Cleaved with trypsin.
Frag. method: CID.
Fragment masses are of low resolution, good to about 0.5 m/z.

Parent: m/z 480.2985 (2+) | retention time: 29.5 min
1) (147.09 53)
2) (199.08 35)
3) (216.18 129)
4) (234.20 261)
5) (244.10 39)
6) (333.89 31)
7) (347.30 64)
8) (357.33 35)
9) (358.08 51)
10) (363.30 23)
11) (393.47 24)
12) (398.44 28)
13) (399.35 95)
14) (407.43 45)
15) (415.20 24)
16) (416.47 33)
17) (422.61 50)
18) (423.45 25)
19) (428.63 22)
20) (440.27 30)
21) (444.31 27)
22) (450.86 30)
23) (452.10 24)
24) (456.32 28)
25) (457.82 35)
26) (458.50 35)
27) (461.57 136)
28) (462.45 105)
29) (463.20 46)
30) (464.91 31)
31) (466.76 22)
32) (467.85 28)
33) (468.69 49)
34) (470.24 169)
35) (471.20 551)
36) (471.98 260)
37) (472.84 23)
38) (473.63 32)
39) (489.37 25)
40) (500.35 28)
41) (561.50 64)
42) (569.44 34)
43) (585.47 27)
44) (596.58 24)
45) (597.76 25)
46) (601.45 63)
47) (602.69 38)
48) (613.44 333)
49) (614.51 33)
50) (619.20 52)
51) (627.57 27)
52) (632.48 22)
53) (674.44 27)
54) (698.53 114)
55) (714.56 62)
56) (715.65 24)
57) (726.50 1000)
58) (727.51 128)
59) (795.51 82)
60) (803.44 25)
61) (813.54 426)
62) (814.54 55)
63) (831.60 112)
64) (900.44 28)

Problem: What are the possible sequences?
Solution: RLETLISK 99%

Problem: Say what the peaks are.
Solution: 147.09 -> y1, 234.20 -> y2, 347.30 -> y3, 561.50 -> y5, 399.35 -> b3, 500.35 -> b4, 613.44 -> b5, 726.50 -> b6, 813.54 -> b7, 216.18 -> y2-H2O, 795.51 -> b7-H2O, 585.47 -> a5, 698.53 -> a6, 471.20 -> prec-H2O++, 614.51 -> b5 iso1, 727.51 -> b6 iso1, 814.54 -> b7 iso1

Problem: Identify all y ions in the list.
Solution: y1, y2, y3 and y5.

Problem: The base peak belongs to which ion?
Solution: m/z 726.50 = b6; the first 6 residues (RLETLI), charge 1+.

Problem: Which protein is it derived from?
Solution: Coiled-coil domain-containing protein 40 (A0A8W8IM42), residues 691 to 698; it is shared, with other genes numbering 4.

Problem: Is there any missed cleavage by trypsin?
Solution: 1 in total, after R1.